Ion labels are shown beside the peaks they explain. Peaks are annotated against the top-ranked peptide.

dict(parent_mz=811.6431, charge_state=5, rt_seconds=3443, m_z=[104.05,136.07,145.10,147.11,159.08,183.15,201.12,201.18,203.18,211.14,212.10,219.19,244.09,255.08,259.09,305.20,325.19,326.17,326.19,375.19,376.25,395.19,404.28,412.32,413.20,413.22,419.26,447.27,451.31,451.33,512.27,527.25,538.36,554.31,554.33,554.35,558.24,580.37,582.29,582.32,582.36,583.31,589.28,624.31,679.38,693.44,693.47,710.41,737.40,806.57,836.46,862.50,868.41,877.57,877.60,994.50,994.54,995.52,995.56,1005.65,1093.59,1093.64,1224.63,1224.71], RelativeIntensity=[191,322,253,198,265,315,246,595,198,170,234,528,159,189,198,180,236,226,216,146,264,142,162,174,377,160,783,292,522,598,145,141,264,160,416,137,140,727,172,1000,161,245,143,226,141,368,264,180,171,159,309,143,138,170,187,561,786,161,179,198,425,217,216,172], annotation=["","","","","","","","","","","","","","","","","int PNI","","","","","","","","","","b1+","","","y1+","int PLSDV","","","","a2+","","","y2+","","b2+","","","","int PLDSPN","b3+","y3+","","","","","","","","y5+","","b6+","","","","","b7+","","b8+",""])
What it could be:
1. [iTRAQ8plex]-NYPLSDVMPLDSPNIVEAATGSSSADIQALLEK[iTRAQ8plex] (90%)
Modifications: an iTRAQ 8-plex tag on the N-terminus and an iTRAQ 8-plex tag on K33
Share of listed intensity explained: 34%
Cleavages seen: 10 of 32
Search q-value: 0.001
Measured neutral mass: 4053.179 Da
Residues whose order the peaks leave open: L4-D6, P9-Q28, A29-L30

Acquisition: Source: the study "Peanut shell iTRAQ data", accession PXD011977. This sample is of Arachis hypogaea origin. The peptides come from proteins digested with trypsin. The instrument was TripleTOF 5600.